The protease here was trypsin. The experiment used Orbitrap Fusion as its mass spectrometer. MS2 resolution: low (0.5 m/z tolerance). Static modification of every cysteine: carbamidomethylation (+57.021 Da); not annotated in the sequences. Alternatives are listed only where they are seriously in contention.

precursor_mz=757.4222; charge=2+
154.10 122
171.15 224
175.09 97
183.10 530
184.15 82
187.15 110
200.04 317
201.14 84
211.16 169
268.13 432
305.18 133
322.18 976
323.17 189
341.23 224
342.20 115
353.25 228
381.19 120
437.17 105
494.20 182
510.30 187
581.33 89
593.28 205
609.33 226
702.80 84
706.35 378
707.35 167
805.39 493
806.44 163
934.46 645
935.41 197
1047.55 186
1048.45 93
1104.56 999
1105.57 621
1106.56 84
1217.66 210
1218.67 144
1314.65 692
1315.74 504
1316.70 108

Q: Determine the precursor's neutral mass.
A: With 1.00728 as the proton mass, (m/z − 1.00728) × 2 = 1512.830 Da.

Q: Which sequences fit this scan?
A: {"AQPLGIEVIVGDFR": "99%"}

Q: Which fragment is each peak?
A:
y1: 175.09
y2: 322.18
y3: 437.17
y4: 494.20
y5: 593.28
y6: 706.35
y7: 805.39
y8: 934.46
y9: 1047.55
y10: 1104.56
y11: 1217.66
y11(2+): 609.33
y12: 1314.65
b2: 200.04
y2-17: 305.18
b2-17: 183.10
y6 M+1: 707.35
y7 M+1: 806.44
y8 M+1: 935.41
y9 M+1: 1048.45
y10 M+1: 1105.57
y11 M+1: 1218.67
y12 M+1: 1315.74

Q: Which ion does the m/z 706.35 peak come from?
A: The signal at m/z 706.35 corresponds to y6, namely the last 6 residues (IVGDFR), charge 1+.